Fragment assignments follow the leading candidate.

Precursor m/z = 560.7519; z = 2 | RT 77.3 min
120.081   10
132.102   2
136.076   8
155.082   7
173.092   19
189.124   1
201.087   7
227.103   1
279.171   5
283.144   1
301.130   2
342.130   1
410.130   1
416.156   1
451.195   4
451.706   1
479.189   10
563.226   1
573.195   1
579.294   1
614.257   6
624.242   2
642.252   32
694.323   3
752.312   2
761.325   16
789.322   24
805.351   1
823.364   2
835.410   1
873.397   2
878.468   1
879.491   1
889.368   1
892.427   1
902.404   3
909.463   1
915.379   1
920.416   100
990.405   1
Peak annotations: 120.081 = imm(F), 132.102 = y1, 136.076 = imm(Y), 173.092 = a2, 201.087 = b2, 227.103 = int EP, 279.171 = y2, 301.130 = int HY, 342.130 = int PED, 416.156 = int DHY, 451.706 = y7-H2O^2, 479.189 = int PEDH, 563.226 = int DHYF, 579.294 = y4, 642.252 = int PEDHY, 694.323 = y5, 789.322 = int PEDHYF, 805.351 = y6-H2O, 823.364 = y6, 902.404 = y7-H2O, 920.416 = y7
Assignment: AEPEDHYFL
Posterior probability: 99%
Elemental formula: C52H69N11O17; Backbone bonds with an ion: 6 of 8; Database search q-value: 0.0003; Precursor neutral mass: 1119.489 Da; Order not fixed by the main ion series: A1-E2, H6-Y7

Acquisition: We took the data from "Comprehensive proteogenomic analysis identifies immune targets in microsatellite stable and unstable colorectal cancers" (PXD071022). The sample analysed here came from Homo sapiens. The sample: material: primary tumor tissue (colon); clinical group: colorectal adenocarcinoma; extract: HLA class I peptides (W6/32 immunoprecipitation). Measurement was carried out with no protease digestion. Spectra were acquired on Orbitrap Ascend.